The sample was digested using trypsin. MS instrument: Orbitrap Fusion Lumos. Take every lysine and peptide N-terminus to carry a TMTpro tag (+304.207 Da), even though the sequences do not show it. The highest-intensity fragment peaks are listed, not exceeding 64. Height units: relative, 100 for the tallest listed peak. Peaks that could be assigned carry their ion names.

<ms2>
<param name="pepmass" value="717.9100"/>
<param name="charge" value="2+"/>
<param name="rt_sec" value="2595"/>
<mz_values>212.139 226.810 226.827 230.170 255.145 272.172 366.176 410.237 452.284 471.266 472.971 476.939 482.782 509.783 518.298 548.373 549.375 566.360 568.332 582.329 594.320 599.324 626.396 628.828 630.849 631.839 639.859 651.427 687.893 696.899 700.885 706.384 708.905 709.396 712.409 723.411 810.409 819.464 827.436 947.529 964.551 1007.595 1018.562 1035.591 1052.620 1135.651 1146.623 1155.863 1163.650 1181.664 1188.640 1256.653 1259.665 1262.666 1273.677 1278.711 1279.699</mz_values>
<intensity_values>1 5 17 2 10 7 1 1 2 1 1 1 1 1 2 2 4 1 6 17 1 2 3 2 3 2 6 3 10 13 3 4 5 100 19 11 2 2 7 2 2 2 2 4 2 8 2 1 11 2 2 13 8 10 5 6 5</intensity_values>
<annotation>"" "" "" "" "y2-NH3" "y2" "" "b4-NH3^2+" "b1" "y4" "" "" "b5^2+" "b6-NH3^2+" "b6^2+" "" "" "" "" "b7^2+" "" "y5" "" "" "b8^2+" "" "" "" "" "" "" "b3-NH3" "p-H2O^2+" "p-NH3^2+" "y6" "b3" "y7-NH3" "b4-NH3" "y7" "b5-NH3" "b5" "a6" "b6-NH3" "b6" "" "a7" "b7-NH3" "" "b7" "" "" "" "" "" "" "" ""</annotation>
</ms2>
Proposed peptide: FRDIQAQPR (confident, 99%)
Elemental formula: C57[13C]7H104N18[15N]2O17
Calculated mass: 1433.8064 Da
Precursor mass error: -0.7 ppm
Share of listed intensity explained: 62%
Bonds covered: 8 of 8
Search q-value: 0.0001
Observed mass: 1433.805 Da
Order not fixed by the main ion series: none